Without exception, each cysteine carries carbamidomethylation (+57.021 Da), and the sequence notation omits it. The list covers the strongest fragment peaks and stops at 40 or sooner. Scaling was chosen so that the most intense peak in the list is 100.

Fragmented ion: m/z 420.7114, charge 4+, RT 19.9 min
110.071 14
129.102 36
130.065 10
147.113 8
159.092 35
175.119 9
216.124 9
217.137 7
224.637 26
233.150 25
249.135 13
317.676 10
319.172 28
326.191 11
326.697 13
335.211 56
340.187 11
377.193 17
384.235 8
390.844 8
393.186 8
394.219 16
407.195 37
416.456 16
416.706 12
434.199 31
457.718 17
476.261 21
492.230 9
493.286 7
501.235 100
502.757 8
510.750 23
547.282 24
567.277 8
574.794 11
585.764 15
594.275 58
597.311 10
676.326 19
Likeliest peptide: KHQVWSTHELDGSR, probability 0.99
Modifications: none; Chemical formula: C72H110N24O23; Intensity explained: 65%; Backbone bonds with an ion: 10 of 13; Residues the ladder does not order: K1-Q3, G12-S13
Peak assignments: 175.12 [y(1)] | 319.17 [y(3)] | 434.20 [y(4)] | 547.28 [y(5)] | 676.33 [y(6)] | 407.20 [y(7) 2+] | 457.72 [y(8) 2+] | 501.24 [y(9) 2+] | 594.28 [y(10) 2+] | 394.22 [b(3)] | 493.29 [b(4)] | 340.19 [b(5) 2+] | 502.76 [b(8) 2+] | 567.28 [b(9) 2+] | 492.23 [y(9)-H2O 2+] | 585.76 [y(10)-NH3 2+] | 249.14 [b(2)-NH3] | 377.19 [b(3)-NH3] | 476.26 [b(4)-NH3] | 416.46 [precursor-NH3 4+] | 110.07 [imm. H] | 159.09 [imm. W] | 416.71 [precursor-NH3 4+ isotope]

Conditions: Sample details: run type: standard. Precursors were fragmented using HCD. These are synthetic peptides, not a digest.